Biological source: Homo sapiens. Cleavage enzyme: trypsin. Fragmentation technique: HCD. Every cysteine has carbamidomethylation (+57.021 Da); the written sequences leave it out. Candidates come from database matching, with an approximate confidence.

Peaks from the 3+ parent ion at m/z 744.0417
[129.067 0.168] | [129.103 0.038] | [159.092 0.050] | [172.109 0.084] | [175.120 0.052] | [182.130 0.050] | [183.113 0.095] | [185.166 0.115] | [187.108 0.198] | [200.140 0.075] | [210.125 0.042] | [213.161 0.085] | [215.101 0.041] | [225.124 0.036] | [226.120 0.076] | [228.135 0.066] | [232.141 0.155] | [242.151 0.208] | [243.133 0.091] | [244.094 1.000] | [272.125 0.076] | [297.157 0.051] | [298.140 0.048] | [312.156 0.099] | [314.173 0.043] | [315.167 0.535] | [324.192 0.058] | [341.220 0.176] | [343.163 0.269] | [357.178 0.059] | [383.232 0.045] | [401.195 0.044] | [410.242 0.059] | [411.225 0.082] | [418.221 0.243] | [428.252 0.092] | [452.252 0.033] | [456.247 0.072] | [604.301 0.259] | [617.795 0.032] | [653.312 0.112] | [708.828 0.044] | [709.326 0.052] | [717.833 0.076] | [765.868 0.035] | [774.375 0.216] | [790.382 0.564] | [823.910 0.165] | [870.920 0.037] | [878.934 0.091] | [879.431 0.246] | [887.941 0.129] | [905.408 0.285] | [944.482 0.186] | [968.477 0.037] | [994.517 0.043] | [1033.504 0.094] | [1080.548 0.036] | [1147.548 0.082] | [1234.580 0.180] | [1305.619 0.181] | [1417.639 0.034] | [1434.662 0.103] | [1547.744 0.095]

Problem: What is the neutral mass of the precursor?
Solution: Multiplying (m/z − 1.00728) by 3 gives a neutral mass of 2229.103 Da.

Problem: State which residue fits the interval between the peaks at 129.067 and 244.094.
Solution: The gap comes to 115.027. The residue that fits is aspartate (D), residue mass 115.027.

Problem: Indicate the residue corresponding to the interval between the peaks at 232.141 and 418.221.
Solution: Observed 186.080, residue mass 186.079, matched to tryptophan (W).

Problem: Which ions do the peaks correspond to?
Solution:
  244.094 b3
  790.382 y5
  315.167 a4
  905.408 y6
  343.163 b4
  604.301 y4
  879.431 y14-NH3^2
  418.221 y3
  774.375 y12^2
  242.151 internal-IQ
  187.108 internal-DV-CO
  944.482 y15^2
  1305.619 y10
  1234.580 y9
  341.220 internal-VIQ
  129.067 b2
  823.910 y13^2
  232.141 y2
  887.941 y14^2
  185.166 internal-VI-CO
  653.312 y10^2
  1434.662 y11
  1547.744 y12
  1033.504 y7
  428.252 a5
  878.934 y14-H2O^2
  243.133 internal-LE
  213.161 internal-VI
  1147.548 y8
  272.125 internal-GDV
  717.833 y11^2
  200.140 internal-QV-CO
  456.247 b5
  228.135 internal-QV
  175.120 y1
  709.326 y11-NH3^2
  159.092 imm. W
  401.195 y3-NH3
  708.828 y11-H2O^2
  314.173 internal-LEA
  215.101 internal-DV
  225.124 internal-LE-H2O
  765.868 y12-NH3^2
  1417.639 y11-NH3
  617.795 y9^2

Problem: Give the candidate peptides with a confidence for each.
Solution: AGDVIQVLEASNKDWWWGR [0.99]